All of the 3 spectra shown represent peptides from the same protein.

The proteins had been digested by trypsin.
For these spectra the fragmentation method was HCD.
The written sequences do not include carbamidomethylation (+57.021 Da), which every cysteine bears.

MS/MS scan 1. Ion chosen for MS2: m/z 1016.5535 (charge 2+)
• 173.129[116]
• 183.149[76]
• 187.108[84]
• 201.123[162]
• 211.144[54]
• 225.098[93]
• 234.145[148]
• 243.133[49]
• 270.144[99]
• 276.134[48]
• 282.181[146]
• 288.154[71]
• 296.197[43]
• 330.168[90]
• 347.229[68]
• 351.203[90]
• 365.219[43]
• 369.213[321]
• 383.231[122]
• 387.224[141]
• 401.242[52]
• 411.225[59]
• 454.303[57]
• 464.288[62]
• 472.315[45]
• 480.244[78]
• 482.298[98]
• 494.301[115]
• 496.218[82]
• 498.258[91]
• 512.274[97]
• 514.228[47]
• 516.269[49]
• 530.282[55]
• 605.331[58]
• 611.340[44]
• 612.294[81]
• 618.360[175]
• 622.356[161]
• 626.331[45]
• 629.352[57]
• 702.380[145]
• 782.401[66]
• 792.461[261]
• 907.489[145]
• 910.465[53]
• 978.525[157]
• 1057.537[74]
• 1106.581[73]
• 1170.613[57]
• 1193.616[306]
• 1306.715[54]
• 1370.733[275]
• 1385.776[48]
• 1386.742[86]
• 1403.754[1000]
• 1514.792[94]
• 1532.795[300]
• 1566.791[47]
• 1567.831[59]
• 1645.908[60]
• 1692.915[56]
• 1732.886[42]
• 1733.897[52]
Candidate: VSLSIEPISQADGIQFISK
P(correct): 99%
Annotated peaks: 234.15 y2, 347.23 y3, 494.30 y4, 622.36 y5, 792.46 y7, 907.49 y8, 978.53 y9, 1106.58 y10, 1193.62 y11, 1403.75 y13, 702.38 y13++, 1532.80 y14, 187.11 b2, 387.22 b4, 629.35 b6, 605.33 y5-NH3, 1514.79 y14-H2O, 282.18 b3-H2O, 369.21 b4-H2O, 482.30 b5-H2O, 611.34 b6-H2O, 173.13 int SL-CO, 183.15 int PI-CO, 201.12 int SL, 211.14 int PI, 243.13 int IE, 270.14 int SLS-H2O, 276.13 int QF, 288.15 int SLS, 330.17 int SIE, 401.24 int SLSI

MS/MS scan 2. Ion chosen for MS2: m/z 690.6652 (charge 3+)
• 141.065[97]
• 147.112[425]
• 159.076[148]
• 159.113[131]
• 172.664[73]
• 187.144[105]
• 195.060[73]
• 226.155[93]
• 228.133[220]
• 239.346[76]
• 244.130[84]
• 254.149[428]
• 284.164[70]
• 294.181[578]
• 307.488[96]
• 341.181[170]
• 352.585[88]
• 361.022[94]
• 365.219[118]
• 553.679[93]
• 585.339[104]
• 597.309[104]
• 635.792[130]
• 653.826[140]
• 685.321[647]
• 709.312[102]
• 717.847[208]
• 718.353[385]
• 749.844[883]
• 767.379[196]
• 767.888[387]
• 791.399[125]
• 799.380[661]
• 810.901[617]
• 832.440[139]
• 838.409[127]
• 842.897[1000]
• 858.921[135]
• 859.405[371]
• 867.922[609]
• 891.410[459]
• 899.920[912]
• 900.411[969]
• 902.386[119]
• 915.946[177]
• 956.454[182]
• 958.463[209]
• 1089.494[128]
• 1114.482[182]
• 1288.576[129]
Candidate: GTLNSVEVRPDSSSEM[Oxidation]AFK
P(correct): 99%
Annotated peaks: 147.11 y1, 294.18 y2, 365.22 y3, 902.39 y8, 1114.48 y10, 635.79 y11++, 685.32 y12++, 749.84 y13++, 799.38 y14++, 842.90 y15++, 899.92 y16++, 956.45 y17++, 159.08 b2, 717.85 y13-CH4SO++, 767.38 y14-CH4SO++, 810.90 y15-CH4SO++, 867.92 y16-CH4SO++, 891.41 y16-NH3++, 141.07 b2-H2O, 254.15 b3-H2O, 228.13 int LN

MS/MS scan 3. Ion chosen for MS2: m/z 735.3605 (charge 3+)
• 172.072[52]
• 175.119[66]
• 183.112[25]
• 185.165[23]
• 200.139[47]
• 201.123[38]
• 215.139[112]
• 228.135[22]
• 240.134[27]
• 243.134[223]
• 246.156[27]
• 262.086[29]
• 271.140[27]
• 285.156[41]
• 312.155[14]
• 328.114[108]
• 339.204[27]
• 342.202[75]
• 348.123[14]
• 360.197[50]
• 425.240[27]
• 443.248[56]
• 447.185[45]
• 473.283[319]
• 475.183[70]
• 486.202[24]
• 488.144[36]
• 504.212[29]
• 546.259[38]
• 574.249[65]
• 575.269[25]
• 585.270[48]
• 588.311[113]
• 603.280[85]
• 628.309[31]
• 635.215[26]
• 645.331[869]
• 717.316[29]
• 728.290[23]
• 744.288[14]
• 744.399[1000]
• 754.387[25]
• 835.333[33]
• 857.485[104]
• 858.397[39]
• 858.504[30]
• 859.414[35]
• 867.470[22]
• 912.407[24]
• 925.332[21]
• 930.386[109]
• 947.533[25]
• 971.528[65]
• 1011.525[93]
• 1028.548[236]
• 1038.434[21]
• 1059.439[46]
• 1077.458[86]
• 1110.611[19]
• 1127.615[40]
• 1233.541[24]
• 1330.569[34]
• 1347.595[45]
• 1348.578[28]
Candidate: LEVTCPDDFVGNIVGDLNAR
P(correct): 99%
Annotated peaks: 175.12 y1, 246.16 y2, 360.20 y3, 473.28 y4, 588.31 y5, 645.33 y6, 744.40 y7, 857.49 y8, 971.53 y9, 1028.55 y10, 1127.62 y11, 243.13 b2, 342.20 b3, 443.25 b4, 603.28 b5, 930.39 b8, 1077.46 b9, 1233.54 b11, 1347.60 b12, 628.31 y6-NH3, 1011.53 y10-NH3, 425.24 b4-H2O, 585.27 b5-H2O, 1059.44 b9-H2O, 1330.57 b12-NH3, 215.14 a2, 172.07 int GN, 183.11 int VT-H2O, 200.14 int NI-CO, 201.12 int VT, 228.14 int NI, 262.09 int TC, 271.14 int VGN, 285.16 int GNI, 328.11 int PDD, 475.18 int PDDF, 488.14 int CPDD, 574.25 int PDDFV

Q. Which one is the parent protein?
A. Elongation factor G 1 (fusA1, Q6MJ13, Bdellovibrio bacteriovorus).

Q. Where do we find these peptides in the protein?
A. VSLSIEPISQADGIQFISK (515-533), GTLNSVEVRPDSSSEMAFK (571-589), LEVTCPDDFVGNIVGDLNAR (614-633).

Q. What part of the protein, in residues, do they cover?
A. Of 701 residues, they cover 58 (8%).